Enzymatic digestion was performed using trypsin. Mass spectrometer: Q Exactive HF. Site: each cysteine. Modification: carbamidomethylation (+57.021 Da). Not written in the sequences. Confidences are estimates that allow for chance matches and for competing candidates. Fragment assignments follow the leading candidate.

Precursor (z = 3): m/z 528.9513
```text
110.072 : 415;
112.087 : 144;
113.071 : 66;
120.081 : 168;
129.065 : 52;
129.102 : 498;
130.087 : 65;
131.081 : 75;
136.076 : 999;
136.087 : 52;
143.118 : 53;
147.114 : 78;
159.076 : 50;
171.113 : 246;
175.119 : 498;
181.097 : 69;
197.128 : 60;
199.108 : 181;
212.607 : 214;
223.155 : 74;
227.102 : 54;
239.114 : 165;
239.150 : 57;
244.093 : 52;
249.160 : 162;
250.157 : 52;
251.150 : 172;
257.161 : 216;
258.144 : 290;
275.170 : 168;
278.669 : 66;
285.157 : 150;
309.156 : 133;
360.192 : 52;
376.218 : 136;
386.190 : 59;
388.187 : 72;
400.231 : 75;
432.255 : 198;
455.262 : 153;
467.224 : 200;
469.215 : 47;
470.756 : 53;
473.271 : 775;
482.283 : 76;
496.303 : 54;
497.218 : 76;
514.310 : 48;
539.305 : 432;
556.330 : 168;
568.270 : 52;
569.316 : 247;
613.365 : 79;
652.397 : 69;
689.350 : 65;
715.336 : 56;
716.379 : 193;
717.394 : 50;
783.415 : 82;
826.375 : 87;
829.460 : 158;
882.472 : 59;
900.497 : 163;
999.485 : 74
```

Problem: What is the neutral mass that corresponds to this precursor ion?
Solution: Subtract 1.00728 from the m/z and multiply the result by 3: 1583.832 Da.

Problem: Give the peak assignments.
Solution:
147.114,y1 +K
275.170,y2 +Q
376.218,y3 +T
473.271,y4 +P
689.350,y6 +TD
171.113,b2 +IG
783.415,b7
129.102,y1-H2O
130.087,y1-NH3
257.161,y2-H2O
258.144,y2-NH3
455.262,y4-H2O
143.118,a2
285.157,internal GVQ
467.224,internal HITD
110.072,H immonium
120.081,F immonium

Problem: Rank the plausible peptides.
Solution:
- IGVQFTHITDPTQK (almost certain)

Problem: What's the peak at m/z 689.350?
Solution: The signal at m/z 689.350 is annotated y6: the last 6 residues (TDPTQK), charge 1+.

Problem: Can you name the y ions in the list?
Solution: y1, y2, y3, y4 and y6.

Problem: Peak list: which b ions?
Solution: b2 and b7.